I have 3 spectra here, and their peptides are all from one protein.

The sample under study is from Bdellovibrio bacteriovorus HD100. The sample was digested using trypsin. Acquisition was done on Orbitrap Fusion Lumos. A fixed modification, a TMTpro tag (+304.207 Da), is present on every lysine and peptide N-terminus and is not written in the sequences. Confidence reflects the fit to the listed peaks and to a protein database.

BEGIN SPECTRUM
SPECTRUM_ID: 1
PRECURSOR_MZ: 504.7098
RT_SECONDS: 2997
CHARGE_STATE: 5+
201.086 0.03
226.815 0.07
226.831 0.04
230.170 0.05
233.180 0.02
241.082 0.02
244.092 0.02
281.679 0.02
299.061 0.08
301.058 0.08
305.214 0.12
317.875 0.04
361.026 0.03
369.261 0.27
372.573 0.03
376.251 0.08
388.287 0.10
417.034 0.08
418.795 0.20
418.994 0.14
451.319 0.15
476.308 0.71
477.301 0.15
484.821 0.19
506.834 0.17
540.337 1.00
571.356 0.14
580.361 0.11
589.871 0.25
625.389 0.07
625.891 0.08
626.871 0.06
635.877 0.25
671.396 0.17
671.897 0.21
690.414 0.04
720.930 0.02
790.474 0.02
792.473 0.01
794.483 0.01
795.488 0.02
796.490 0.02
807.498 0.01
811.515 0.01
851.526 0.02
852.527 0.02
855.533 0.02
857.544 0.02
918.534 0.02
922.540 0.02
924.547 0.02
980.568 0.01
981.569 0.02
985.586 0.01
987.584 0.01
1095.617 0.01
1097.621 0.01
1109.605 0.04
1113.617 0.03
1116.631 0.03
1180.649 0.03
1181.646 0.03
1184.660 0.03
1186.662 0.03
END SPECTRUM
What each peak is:
451.319: y1
580.361: y2
506.834: y3++
571.356: y4++
635.877: y5++
671.396: y6++
720.930: y7++
369.261: b1++
418.795: b2++
476.308: b3++
540.337: b4++
589.871: b5++
625.389: b6++
281.679: y2-H2O++
626.871: y5-H2O++
201.086: int. AE
244.092: int. DQ
305.214: tag ion
625.891: b6++ 13C
671.897: y6++ 13C
Proposed peptides:
  KVDQVAEEKEK (prob. 0.99)

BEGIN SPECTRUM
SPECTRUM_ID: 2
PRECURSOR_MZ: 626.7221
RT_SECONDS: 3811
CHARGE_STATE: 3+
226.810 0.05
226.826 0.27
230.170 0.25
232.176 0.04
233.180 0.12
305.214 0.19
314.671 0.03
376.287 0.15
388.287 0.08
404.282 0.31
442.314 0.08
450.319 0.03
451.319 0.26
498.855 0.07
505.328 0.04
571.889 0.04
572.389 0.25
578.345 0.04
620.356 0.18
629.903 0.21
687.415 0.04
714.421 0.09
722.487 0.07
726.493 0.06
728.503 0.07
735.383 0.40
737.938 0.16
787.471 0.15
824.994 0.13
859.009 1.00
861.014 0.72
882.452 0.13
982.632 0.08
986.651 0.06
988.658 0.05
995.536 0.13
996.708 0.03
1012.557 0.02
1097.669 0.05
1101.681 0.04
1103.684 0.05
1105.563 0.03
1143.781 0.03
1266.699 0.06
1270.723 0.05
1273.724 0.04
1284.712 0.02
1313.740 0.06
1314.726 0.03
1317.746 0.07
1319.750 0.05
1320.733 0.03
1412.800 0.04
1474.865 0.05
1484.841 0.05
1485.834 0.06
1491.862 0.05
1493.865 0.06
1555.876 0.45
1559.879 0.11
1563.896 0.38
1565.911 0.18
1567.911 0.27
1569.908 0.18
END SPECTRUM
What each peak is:
451.319: y1
442.314: y2++
996.708: y3
498.855: y3++
1143.781: y4
572.389: y4++
629.903: y5++
687.415: y6++
1474.865: y7
737.938: y7++
404.282: b1
505.328: b2
620.356: b3
735.383: b4
882.452: b5
995.536: b6
714.421: b7++
376.287: a1
305.214: tag ion
Proposed peptides:
  VTDDFIKK (prob. 0.99)

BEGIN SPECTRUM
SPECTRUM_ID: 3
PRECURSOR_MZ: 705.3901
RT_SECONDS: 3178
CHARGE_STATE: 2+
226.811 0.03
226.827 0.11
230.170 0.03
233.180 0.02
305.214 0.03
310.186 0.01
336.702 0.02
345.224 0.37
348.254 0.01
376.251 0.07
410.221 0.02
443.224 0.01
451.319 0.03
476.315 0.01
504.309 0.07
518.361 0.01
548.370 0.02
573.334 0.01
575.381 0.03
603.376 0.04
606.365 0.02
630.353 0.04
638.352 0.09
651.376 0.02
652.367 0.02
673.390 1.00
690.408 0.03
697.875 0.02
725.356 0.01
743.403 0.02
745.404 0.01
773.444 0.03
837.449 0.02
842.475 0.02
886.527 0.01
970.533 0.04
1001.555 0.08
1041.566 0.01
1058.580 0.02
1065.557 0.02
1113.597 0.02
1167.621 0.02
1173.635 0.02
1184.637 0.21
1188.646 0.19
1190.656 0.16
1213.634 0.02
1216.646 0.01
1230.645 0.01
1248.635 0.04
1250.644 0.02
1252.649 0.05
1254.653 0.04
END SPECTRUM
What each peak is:
345.224: y3
573.334: y5
376.251: b1
504.309: b2
603.376: b3
690.408: b4
837.449: b5
1065.557: b7
443.224: y4-NH3
743.403: y7-CH4SO
842.475: y8-CH4SO
970.533: y9-CH4SO
773.444: b5-CH4SO
886.527: b6-CH4SO
1001.555: b7-CH4SO
1058.580: b8-CH4SO
348.254: a1
476.315: a2
575.381: a3
673.390: prec-CH4SO++
305.214: tag ion
Proposed peptides:
  AQVSM(ox)LDGIR (prob. 0.99)

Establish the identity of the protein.
Ribosome-recycling factor (frr, P61302).

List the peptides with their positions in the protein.
AQVSMLDGIR (33-42), VTDDFIKK (164-171), KVDQVAEEKEK (171-181).

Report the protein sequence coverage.
15% (28 of 186 residues).